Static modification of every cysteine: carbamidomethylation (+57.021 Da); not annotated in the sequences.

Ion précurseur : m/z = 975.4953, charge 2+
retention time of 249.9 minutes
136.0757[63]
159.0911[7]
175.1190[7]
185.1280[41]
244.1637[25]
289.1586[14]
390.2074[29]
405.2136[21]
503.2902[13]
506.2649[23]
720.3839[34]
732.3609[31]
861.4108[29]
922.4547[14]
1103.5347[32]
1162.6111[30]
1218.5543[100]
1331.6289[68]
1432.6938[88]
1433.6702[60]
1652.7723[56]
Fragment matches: 175.12: y1, 289.16: y3, 390.21: y4, 503.29: y5, 732.36: y7, 861.41: y8, 1103.53: y10, 1218.55: y11, 1331.63: y12, 1432.69: y13, 1652.77: y15, 185.13: b2, 405.21: internal AIGY, 136.08: immonium Y
Peptide: LAIGYTLDELQ[Deamidated]NDITGGR (very likely, 95%)
Elemental formula: C84H136N22O31; Monoisotopic mass: 1948.9742 Da; Matched intensity: 75%; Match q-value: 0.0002; From protein: Carbamoyl phosphate synthase large chain (carB, Q88DU6); Location: 326-343; Organism: Pseudomonas putida; Neutral mass: 1948.976 Da; Order taken from the database: L1-A2, G4-Y5, E9-L10, N12-D13

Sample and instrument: Derived from Pseudomonas putida KT2440. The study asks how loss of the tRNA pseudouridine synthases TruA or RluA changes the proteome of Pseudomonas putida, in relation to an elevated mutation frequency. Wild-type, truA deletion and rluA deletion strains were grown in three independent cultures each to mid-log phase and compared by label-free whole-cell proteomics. Sample conditions: strain: PaW85 (KT2440 isogenic); material: whole cells; genotype: rluA deletion; medium: M9 glucose + casamino acids; time: mid-log phase. Digest: trypsin. The spectra were recorded on LTQ Orbitrap XL.